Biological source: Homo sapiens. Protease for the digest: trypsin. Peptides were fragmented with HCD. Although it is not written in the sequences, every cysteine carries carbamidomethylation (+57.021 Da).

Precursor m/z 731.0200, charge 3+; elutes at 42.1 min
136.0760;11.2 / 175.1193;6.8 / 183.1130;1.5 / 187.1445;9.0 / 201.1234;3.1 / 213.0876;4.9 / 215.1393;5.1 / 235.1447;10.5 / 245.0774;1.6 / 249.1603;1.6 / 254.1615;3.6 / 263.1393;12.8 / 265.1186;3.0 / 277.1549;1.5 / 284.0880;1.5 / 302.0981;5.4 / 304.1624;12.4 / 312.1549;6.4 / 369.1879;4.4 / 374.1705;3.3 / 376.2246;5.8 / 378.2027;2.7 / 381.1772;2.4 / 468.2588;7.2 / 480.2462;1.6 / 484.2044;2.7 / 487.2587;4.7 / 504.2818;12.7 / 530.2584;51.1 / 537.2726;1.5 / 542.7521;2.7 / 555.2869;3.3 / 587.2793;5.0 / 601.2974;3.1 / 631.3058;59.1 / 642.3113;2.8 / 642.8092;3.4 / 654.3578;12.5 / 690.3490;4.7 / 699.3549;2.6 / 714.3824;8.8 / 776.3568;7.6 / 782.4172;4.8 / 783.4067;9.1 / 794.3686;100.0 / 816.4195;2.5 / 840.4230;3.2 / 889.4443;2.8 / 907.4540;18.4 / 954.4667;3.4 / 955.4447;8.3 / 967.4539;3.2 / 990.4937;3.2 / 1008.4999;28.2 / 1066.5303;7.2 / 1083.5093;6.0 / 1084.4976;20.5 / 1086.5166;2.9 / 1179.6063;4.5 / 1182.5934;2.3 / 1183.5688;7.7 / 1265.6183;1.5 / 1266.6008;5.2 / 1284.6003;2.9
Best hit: RPDVSVQ[Deamidated]GDEVTLYTPEER
Confidence: confident
PTMs: deamidation on Q7
Molecular formula: C93H147N25O36
Theoretical neutral mass: 2190.0441 Da
Error: -2.7 ppm
Explained intensity: 79%
Bonds covered: 16 of 18
Taxon: Homo sapiens
Observed mass: 2190.038 Da
Stretches of unproven order: R1-P2, P16-E17
Annotated peaks:
- y6, 794.3686
- y5, 631.3058
- y4, 530.2584
- y8, 1008.4999
- b10, 1084.4976
- y7, 907.4540
- b6, 654.3578
- y2, 304.1624
- immonium Y, 136.0760
- b7, 783.4067
- internal TL-28, 187.1445
- b9, 955.4447
- b11, 1183.5688
- y6-18, 776.3568
- b4, 468.2588
- y1, 175.1193
- internal PDV, 312.1549
- internal Q[Deamidated]GD, 302.0981
- b12-18, 1266.6008
- internal TL, 215.1393
- internal PD, 213.0876
- b13-18(2+), 690.3490
- b3, 369.1879
- b2, 254.1615
- b12(2+), 642.8092
- b5, 555.2869
- y8-18, 990.4937
- b8, 840.4230
- internal VT, 201.1234
- internal YT, 265.1186
- b12, 1284.6003
- y7-18, 889.4443
- b10(2+), 542.7521
- internal TLY, 378.2027
- b13(2+), 699.3549
- internal DE, 245.0774
- internal LY-28, 249.1603
- internal LY, 277.1549
- b5-18, 537.2726
- internal VT-18, 183.1130